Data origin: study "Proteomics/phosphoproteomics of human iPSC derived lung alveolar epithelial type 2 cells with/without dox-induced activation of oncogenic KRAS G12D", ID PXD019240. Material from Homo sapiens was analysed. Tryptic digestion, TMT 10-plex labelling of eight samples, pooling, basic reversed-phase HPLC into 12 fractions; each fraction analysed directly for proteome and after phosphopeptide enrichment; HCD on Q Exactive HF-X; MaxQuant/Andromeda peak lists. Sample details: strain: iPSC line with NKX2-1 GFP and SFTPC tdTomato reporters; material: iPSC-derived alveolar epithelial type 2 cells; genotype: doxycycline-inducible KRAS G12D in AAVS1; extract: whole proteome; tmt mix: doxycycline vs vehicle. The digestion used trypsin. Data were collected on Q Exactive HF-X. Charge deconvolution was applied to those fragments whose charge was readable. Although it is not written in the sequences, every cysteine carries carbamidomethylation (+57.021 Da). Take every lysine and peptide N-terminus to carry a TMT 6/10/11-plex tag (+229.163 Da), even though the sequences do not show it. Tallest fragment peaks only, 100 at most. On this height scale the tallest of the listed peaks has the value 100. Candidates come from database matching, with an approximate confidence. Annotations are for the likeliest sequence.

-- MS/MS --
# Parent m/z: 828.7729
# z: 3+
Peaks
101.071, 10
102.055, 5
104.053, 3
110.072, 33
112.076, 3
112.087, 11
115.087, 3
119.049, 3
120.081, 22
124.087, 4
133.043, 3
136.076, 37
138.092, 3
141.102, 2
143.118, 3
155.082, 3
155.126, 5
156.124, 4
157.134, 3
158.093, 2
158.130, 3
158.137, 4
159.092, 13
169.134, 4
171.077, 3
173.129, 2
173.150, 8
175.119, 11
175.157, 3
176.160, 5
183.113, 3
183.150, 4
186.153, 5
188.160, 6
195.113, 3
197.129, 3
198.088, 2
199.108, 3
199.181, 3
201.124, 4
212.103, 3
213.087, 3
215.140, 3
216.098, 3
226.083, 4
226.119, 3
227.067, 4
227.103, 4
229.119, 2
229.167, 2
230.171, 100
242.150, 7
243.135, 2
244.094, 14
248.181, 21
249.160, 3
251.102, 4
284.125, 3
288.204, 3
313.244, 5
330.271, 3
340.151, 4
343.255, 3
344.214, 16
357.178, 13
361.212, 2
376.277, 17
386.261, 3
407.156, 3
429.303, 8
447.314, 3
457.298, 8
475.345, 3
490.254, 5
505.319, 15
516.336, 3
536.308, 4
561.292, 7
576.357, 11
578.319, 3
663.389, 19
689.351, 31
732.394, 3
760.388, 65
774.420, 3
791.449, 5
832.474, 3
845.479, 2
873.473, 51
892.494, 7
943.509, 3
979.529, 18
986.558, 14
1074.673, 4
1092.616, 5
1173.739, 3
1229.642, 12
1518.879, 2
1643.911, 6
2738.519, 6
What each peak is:
y2 +KE 505.32
y3 +A 576.36
y4 +S 663.39
y5 +Q 791.45
y6 +T 892.49
y7 +S 979.53
y8 +I 1092.62
b1 +M 361.21
b2 +E 490.25
b3 +A 561.29
b4 +Q 689.35
b5 +A 760.39
b6 +L 873.47
b7 +L 986.56
b9 +QD 1229.64
y5-NH3 774.42
a5 732.39
a6 845.48
int(LQD) 357.18
int(QDY) 407.16
int(SAK) 516.34
imm(Q) 101.07
imm(E) 102.06
imm(M) 104.05
imm(Y) 136.08
cleaved tag 230.17
Ranking:
- MEAQALLQDYISTQSAKE: 99%
Elemental formula: C102[13C]8H180N24[15N]2O36S; Matched intensity: 53%; Protein's organism: Homo sapiens; Neutral mass: 2483.297 Da